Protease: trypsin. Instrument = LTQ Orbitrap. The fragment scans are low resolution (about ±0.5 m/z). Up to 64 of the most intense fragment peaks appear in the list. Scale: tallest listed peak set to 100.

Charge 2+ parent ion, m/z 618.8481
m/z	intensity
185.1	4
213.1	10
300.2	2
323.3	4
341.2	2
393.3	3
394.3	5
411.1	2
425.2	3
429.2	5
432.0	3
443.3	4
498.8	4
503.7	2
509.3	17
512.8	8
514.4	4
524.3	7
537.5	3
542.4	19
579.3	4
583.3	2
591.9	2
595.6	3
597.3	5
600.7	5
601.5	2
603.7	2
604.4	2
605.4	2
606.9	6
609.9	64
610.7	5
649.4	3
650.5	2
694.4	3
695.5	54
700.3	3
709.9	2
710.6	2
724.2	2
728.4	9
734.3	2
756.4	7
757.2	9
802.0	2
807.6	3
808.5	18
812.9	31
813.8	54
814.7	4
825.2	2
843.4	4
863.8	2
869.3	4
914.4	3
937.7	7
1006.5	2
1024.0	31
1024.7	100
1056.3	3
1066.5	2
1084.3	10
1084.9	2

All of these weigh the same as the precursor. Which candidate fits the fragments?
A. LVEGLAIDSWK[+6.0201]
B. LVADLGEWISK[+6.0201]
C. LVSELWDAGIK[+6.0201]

Candidate C. Matched b and y ions by option: 5 for A, 4 for B and 16 for C.

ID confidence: very high, 99%
Peaks accounted for:
| m/z | ion |
|---|---|
| 185.1 | a(2) |
| 213.1 | b(2) |
| 300.2 | b(3) |
| 323.3 | y(3) |
| 394.3 | y(4) |
| 429.2 | b(4) |
| 509.3 | y(5) |
| 512.8 | y(9)++ |
| 524.3 | b(5)-H2O |
| 542.4 | b(5) |
| 609.9 | p-H2O++ |
| 695.5 | y(6) |
| 728.4 | b(6) |
| 808.5 | y(7) |
| 843.4 | b(7) |
| 914.4 | b(8) |
| 1006.5 | y(9)-H2O |
| 1024.7 | y(9) |
| 1066.5 | b(10)-H2O |